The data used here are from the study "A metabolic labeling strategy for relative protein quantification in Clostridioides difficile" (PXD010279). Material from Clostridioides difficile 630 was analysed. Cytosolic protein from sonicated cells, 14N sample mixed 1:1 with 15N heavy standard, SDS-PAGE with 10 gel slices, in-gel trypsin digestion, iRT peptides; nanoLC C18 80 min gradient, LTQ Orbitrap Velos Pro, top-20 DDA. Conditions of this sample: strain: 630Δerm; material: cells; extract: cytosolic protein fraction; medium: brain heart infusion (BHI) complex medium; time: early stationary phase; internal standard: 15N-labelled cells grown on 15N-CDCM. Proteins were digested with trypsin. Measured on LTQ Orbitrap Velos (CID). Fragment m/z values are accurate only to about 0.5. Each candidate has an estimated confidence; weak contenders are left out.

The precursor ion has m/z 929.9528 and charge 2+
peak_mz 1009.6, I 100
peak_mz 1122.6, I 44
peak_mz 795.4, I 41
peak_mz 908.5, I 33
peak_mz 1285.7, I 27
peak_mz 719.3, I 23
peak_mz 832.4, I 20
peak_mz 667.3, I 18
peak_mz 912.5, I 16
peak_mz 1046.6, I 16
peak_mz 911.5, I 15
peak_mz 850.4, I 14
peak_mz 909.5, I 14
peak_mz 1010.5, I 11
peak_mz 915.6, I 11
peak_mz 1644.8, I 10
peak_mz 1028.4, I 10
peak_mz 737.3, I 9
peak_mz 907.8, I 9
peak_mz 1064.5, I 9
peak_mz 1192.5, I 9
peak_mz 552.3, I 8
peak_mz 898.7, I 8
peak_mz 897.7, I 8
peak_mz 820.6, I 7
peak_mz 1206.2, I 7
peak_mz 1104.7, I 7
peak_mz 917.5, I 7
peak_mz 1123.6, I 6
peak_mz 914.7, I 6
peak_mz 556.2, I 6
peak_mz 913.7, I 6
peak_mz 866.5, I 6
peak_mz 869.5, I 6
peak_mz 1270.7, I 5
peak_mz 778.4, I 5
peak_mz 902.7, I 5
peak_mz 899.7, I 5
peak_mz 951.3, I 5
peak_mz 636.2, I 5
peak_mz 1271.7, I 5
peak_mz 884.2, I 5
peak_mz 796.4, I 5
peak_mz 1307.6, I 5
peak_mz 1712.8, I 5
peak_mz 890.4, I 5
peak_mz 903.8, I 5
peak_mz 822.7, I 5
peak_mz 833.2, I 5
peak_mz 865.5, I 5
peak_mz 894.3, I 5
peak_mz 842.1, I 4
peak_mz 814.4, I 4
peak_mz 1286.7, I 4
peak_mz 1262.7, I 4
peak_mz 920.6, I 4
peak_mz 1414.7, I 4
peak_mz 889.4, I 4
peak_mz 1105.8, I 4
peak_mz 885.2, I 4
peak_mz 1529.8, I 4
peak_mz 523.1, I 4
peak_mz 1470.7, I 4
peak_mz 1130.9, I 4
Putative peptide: TIDDEYITLQDYLEK
Confidence in the match: possible
Next best: TIDDEYITIQDYLEK [possible]
These differ only by I and L, which have the same mass.
Precursor neutral mass: 1857.891 Da
Peak identities for the leading candidate:
peak_mz 1009.6, I 100, ion y8
peak_mz 1122.6, I 44, ion y9
peak_mz 795.4, I 41, ion y6
peak_mz 908.5, I 33, ion y7
peak_mz 1285.7, I 27, ion y10
peak_mz 719.3, I 23, ion b6-H2O
peak_mz 832.4, I 20, ion b7-H2O
peak_mz 667.3, I 18, ion y5
peak_mz 912.5, I 16, ion ?
peak_mz 1046.6, I 16, ion b9-H2O
peak_mz 911.5, I 15, ion ?
peak_mz 850.4, I 14, ion b7
peak_mz 909.5, I 14, ion y7 isotope
peak_mz 1010.5, I 11, ion y8 isotope
peak_mz 915.6, I 11, ion ?
peak_mz 1644.8, I 10, ion y13
peak_mz 1028.4, I 10, ion ?
peak_mz 737.3, I 9, ion b6
peak_mz 907.8, I 9, ion ?
peak_mz 1064.5, I 9, ion b9
peak_mz 1192.5, I 9, ion b10
peak_mz 552.3, I 8, ion y4
peak_mz 898.7, I 8, ion ?
peak_mz 897.7, I 8, ion ?
peak_mz 820.6, I 7, ion ?
peak_mz 1206.2, I 7, ion ?
peak_mz 1104.7, I 7, ion y9-H2O
peak_mz 917.5, I 7, ion ?
peak_mz 1123.6, I 6, ion y9 isotope
peak_mz 914.7, I 6, ion ?
peak_mz 556.2, I 6, ion b5-H2O
peak_mz 913.7, I 6, ion ?
peak_mz 866.5, I 6, ion ?
peak_mz 869.5, I 6, ion ?
peak_mz 1270.7, I 5, ion ?
peak_mz 778.4, I 5, ion y6-NH3
peak_mz 902.7, I 5, ion ?
peak_mz 899.7, I 5, ion ?
peak_mz 951.3, I 5, ion ?
peak_mz 636.2, I 5, ion ?
peak_mz 1271.7, I 5, ion ?
peak_mz 884.2, I 5, ion ?
peak_mz 796.4, I 5, ion y6 isotope
peak_mz 1307.6, I 5, ion b11
peak_mz 1712.8, I 5, ion b14
peak_mz 890.4, I 5, ion y7-H2O
peak_mz 903.8, I 5, ion ?
peak_mz 822.7, I 5, ion ?
peak_mz 833.2, I 5, ion b7-H2O isotope
peak_mz 865.5, I 5, ion ?
peak_mz 894.3, I 5, ion ?
peak_mz 842.1, I 4, ion ?
peak_mz 814.4, I 4, ion ?
peak_mz 1286.7, I 4, ion y10 isotope
peak_mz 1262.7, I 4, ion ?
peak_mz 920.6, I 4, ion ?
peak_mz 1414.7, I 4, ion y11
peak_mz 889.4, I 4, ion ?
peak_mz 1105.8, I 4, ion y9-H2O isotope
peak_mz 885.2, I 4, ion ?
peak_mz 1529.8, I 4, ion y12
peak_mz 523.1, I 4, ion ?
peak_mz 1470.7, I 4, ion b12
peak_mz 1130.9, I 4, ion ?